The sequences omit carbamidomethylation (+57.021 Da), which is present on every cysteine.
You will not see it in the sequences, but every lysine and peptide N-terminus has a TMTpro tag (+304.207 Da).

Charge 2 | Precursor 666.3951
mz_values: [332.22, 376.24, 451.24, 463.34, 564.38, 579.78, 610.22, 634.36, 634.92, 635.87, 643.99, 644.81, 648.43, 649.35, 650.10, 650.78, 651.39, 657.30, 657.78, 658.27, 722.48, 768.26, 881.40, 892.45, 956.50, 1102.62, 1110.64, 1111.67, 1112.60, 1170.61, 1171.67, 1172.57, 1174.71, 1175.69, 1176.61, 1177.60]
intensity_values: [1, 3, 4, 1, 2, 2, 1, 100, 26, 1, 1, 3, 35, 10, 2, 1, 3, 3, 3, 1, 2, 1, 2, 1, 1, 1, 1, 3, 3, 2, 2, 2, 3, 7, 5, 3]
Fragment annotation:
| m/z | ion |
|---|---|
| 451.24 | y1 |
| 564.38 | y2 |
| 651.39 | y3 |
| 376.24 | b1 |
| 881.40 | b6 |
| 634.36 | y3-NH3 |
| 657.30 | parent-H2O++ |
What it could be:
#1 ASM(+15.99)ASLK, probability 99%
PTMs: oxidation on M3 | Molecular formula: C45[13C]14H104N10[15N]4O17S | Mass error: -1.4 ppm | Explained intensity: 48% | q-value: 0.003 | From protein: La-related protein 7 (LARP7, Q4G0J3)

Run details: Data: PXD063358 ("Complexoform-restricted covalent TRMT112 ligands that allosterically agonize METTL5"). The sample was sourced from Homo sapiens. Enzyme: trypsin. Fragmentation = CID. Expect fragment mass errors of up to 0.5 m/z.